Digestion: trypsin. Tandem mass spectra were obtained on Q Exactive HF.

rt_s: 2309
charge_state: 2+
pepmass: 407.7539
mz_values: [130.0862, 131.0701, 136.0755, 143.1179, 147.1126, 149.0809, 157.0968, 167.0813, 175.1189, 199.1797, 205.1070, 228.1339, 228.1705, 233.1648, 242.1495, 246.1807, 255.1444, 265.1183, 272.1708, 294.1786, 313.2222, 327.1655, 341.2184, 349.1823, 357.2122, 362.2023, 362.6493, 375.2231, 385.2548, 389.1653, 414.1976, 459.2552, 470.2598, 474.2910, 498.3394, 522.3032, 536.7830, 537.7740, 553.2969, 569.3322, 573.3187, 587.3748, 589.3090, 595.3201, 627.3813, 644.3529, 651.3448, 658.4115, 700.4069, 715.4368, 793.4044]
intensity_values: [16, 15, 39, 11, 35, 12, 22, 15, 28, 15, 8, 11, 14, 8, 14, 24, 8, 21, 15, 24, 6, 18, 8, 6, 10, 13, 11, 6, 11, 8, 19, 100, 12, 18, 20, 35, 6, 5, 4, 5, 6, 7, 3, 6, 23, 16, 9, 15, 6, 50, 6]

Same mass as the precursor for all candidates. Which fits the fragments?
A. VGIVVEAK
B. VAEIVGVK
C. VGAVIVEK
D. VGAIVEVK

VGAIVEVK, choice D.

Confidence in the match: high
Assignments: {"130.0862": "y1-NH3", "147.1126": "y1", "157.0968": "b2", "228.1339": "b3", "228.1705": "y2-H2O", "242.1495": "int. GAI", "246.1807": "y2", "313.2222": "a4", "341.2184": "b4", "357.2122": "y3-H2O", "375.2231": "y3", "474.2910": "y4", "569.3322": "b6", "587.3748": "y5", "658.4115": "y6", "715.4368": "y7"}